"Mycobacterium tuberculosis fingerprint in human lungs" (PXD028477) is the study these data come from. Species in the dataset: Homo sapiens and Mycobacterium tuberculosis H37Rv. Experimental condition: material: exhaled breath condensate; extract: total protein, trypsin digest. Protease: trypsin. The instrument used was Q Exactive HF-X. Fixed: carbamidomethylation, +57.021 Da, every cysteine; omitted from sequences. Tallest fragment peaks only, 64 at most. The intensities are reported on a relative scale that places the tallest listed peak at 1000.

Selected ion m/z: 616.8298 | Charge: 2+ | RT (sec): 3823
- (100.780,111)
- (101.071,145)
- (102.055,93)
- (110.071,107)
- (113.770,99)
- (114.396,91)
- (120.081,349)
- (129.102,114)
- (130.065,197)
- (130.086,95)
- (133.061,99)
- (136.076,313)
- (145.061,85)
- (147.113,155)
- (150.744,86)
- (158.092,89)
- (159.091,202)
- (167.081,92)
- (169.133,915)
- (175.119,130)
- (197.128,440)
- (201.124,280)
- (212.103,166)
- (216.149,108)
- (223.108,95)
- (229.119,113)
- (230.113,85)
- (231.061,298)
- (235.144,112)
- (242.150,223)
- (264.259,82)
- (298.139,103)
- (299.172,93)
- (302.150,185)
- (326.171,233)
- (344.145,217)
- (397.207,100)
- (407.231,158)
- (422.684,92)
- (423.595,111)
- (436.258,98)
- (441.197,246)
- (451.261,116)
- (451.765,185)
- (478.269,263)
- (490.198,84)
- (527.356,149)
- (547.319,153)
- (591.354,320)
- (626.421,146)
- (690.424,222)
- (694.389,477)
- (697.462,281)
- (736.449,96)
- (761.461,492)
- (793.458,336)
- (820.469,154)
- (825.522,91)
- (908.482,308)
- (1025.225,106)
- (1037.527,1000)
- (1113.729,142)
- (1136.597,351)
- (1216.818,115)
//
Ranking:
1) DDLQAVIAM[+15.9949]LK - secure
Formula: C53H93N13O18S | Calculated monoisotopic mass: 1231.6482 Da | Mass error: -2.6 ppm | Intensity explained: 25% | Source protein: Nucleotide-binding protein Rv0566c (Rv0566c, P9WFK9) | Neutral mass: 1231.645 Da
Peak annotations:
mz,ion
761.461,y7
591.354,y5
231.061,b2
697.462,y7-CH4SO
478.269,y4
690.424,y6
344.145,b3
407.231,y3
147.113,y1
527.356,y5-CH4SO
626.421,y6-CH4SO
101.071,imm(Q)
129.102,y1-H2O
130.086,y1-NH3
825.522,y8-CH4SO